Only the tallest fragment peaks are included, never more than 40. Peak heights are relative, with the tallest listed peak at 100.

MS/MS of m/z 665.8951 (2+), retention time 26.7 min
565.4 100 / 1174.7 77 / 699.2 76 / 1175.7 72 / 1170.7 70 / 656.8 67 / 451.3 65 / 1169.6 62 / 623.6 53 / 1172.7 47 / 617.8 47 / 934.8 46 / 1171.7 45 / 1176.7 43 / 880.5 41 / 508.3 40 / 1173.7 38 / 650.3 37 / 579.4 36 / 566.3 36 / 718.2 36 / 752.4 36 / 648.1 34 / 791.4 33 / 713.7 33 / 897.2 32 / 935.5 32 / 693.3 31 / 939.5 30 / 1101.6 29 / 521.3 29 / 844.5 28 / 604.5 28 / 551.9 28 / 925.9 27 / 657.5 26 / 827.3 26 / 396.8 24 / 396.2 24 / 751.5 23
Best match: [TMTpro]-SSTTAQK[TMTpro] (0.99)
Mods: a TMTpro tag on the N-terminus and a TMTpro tag on K7
Calculated monoisotopic mass: 1329.7749 Da
Precursor error: +0.5 ppm
Intensity explained: 20%
Bonds covered: 5 of 6
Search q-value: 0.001
Observed mass: 1329.776 Da
Fragment matches:
565.4 100 ? / 1174.7 77 ? / 699.2 76 ? / 1175.7 72 ? / 1170.7 70 ? / 656.8 67 p-H2O^2 / 451.3 65 y1 or a2 / 1169.6 62 ? / 623.6 53 ? / 1172.7 47 ? / 617.8 47 ? / 934.8 46 ? / 1171.7 45 ? / 1176.7 43 ? / 880.5 41 b6 / 508.3 40 ? / 1173.7 38 ? / 650.3 37 y3 / 579.4 36 y2 / 566.3 36 ? / 718.2 36 ? / 752.4 36 b5 / 648.1 34 ? / 791.4 33 ? / 713.7 33 ? / 897.2 32 ? / 935.5 32 ? / 693.3 31 ? / 939.5 30 y6 / 1101.6 29 ? / 521.3 29 ? / 844.5 28 ? / 604.5 28 ? / 551.9 28 ? / 925.9 27 ? / 657.5 26 ? / 827.3 26 ? / 396.8 24 ? / 396.2 24 ? / 751.5 23 y4

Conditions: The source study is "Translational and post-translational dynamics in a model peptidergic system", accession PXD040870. Derived from Rattus norvegicus. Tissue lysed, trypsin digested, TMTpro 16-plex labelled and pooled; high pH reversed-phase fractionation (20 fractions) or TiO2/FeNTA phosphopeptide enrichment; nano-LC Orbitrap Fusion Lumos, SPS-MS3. Conditions of this sample: strain: Sprague Dawley; material: supraoptic nucleus (neuronal cell bodies); group: treatments mixed within TMT plex: control and 48 h water deprivation; fraction: 13. Proteolysis was carried out with trypsin. Tandem mass spectra were obtained on Orbitrap Fusion Lumos by means of CID fragmentation. Fragment tolerance: 0.5 m/z.